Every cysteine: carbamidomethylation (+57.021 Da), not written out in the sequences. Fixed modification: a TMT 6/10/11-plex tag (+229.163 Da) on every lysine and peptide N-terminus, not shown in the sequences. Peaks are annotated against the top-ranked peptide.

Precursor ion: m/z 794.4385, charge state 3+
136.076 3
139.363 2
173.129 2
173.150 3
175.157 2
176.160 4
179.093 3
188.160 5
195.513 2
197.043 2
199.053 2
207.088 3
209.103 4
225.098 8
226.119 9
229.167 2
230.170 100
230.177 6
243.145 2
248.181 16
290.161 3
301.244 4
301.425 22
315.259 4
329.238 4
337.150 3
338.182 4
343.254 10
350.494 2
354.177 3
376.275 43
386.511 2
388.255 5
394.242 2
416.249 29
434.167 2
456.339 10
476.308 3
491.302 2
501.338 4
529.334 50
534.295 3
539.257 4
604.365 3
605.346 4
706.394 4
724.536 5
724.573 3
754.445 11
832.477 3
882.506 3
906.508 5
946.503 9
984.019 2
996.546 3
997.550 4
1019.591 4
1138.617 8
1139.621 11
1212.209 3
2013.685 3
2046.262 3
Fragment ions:
* 376.28 = y(1)
* 491.30 = y(2)
* 605.35 = y(3)
* 706.39 = y(4)
* 906.51 = y(6)
* 1019.59 = y(7)
* 416.25 = b(1)
* 529.33 = b(2)
* 754.45 = b(4)
* 882.51 = b(5)
* 996.55 = b(6)
* 1138.62 = b(8)
* 388.26 = a(1)
* 501.34 = a(2)
* 338.18 = int(HSL)
* 354.18 = int(PQQ)
* 539.26 = int(PQQNA)
* 230.17 = cleaved tag
* 997.55 = b(6) M+1
* 1139.62 = b(8) M+1
Candidates, best first:
1. WLPQQNAAHSLLSTNDK	almost certain
Mods: only the fixed ones; Intensity explained: 61%; Bonds covered: 12 of 16; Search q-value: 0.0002; Protein match: Serine/threonine-protein phosphatase 2A 55 kDa regulatory subunit B gamma isoform (Ppp2r2c, Q8BG02); Order taken from the database: P3-Q4, H9-S10, L12-S13

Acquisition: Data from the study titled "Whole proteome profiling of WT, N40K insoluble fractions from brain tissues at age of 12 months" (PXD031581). Source organism: Mus musculus. The protein sample was treated with trypsin for digestion. Data were collected with HCD fragmentation on Q Exactive HF.